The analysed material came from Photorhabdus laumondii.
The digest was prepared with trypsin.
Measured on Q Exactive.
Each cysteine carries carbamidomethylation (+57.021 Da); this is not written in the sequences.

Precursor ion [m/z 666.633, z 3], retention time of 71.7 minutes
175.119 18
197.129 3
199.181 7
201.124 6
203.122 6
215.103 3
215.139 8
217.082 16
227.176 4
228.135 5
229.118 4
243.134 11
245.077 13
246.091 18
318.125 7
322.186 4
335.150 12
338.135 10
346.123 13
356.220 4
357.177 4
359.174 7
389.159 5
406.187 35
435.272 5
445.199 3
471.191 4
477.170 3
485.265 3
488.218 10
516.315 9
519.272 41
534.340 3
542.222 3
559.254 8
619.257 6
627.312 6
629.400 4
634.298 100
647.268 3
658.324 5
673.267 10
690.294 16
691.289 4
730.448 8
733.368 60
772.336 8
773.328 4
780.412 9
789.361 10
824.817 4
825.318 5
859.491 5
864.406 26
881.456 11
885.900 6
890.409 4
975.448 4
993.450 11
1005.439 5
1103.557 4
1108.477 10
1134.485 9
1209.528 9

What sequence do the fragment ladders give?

Since the precursor at m/z 666.633 has charge 3+, its neutral mass is 1996.877 Da.

y series, read from the C-terminus, beginning at water plus a proton (19.018):
y1 175.119: +156.101 = R
y2 335.150: +160.031 = C(+57.02)
y3 406.187: +71.037 = A
y4 519.272: +113.085 = L/I
y5 634.298: +115.026 = D
y6 733.368: +99.070 = V
y7 864.406: +131.038 = M
y8 993.450: +129.044 = E
y9 1108.477: +115.027 = D
y10 1209.528: +101.051 = T
From: last y ion; to: whole peptide (MH+); difference: 788.36 = a stretch that the mass alone does not identify

The b-ion series, read from the N-terminus, with a start of 1.007 (one proton):
b2 246.091: +245.084 = a gap (could be M + N, in either order)
b3 359.174: +113.083 = L/I
b4 488.218: +129.044 = E
b5 619.257: +131.039 = M
b6 690.294: +71.037 = A
b7 789.361: +99.067 = V
b8 890.409: +101.048 = T
b9 1005.439: +115.030 = D
b10 1134.485: +129.046 = E

Result: [245.084]LEMAVTDEMVDLACR, incomplete where a mass is shown. Read L as L or I.

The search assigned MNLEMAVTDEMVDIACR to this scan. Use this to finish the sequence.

MN weighs 245.083, for the gap of 245.084.
The peptide's calculated mass is 1996.873 Da.

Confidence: confident
Interpreted peaks: 175.119 y(1), 201.124 VT internal, 215.103 VD internal, 215.139 LE-CO internal, 217.082 TD internal, 228.135 NL internal, 229.118 DI internal, 243.134 LE internal, 245.077 DE internal, 246.091 b(2), 318.125 y(2)-NH3, 335.150 y(2), 346.123 TDE internal, 357.177 NLE internal, 359.174 b(3), 389.159 y(3)-NH3, 406.187 y(3), 445.199 VTDE internal, 471.191 b(4)-NH3, 477.170 TDEM internal, 488.218 b(4), 519.272 y(4), 619.257 b(5), 634.298 y(5), 673.267 b(6)-NH3, 690.294 b(6), 691.289 b(6) iso1, 733.368 y(6), 772.336 b(7)-NH3, 773.328 b(7)-NH3 iso1, 789.361 b(7), 864.406 y(7), 890.409 b(8), 975.448 y(8)-H2O, 993.450 y(8), 1005.439 b(9), 1108.477 y(9), 1134.485 b(10), 1209.528 y(10)